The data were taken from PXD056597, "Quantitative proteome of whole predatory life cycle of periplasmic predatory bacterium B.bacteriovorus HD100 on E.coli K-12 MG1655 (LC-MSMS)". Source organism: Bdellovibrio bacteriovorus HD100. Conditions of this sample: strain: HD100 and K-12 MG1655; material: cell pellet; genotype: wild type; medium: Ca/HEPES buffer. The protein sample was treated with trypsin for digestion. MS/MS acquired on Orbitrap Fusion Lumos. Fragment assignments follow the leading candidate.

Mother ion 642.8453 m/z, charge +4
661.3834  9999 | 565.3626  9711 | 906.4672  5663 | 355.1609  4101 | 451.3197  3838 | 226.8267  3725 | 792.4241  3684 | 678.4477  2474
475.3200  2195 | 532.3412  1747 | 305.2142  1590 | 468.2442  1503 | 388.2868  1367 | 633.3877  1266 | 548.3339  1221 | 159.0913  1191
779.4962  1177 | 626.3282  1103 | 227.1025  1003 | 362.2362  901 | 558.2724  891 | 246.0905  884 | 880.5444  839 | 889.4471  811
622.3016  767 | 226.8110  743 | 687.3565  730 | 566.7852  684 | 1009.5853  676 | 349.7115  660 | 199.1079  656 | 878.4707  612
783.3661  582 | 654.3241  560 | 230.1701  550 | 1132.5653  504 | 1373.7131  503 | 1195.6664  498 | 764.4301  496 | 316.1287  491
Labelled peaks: 451.32 is y1, 565.36 is y2, 678.45 is y3, 779.50 is y4, 880.54 is y5, 1009.59 is y6, 1195.67 is y7, 362.24 is b1, 475.32 is b2, 532.34 is b3, 661.38 is b4, 792.42 is b5, 906.47 is b6, 1132.57 is b8, 1373.71 is b10, 548.33 is y2-NH3, 889.45 is b6-NH3, 633.39 is a4, 764.43 is a5, 878.47 is a6, 199.11 is internal PE-CO, 227.10 is internal PE, 246.09 is internal MN, 316.13 is internal WE, 355.16 is internal PEQ, 468.24 is internal PEQL, 654.32 is internal PEQLW, 783.37 is internal PEQLWE, 159.09 is imm(W), 305.21 is intact tag
Top hit: [+304.2071]-GLGEMNPEQLWETTLNK[+304.2071] (99%)
Modified residues: a TMTpro tag on the N-terminus and a TMTpro tag on K17
Formula: C101[13C]14H184N24[15N]4O35S
Theoretical neutral mass: 2567.3551 Da
Intensity explained: 85%
Protein's organism: Bdellovibrio bacteriovorus
Residues the ladder does not order: P7-E8, Q9-L10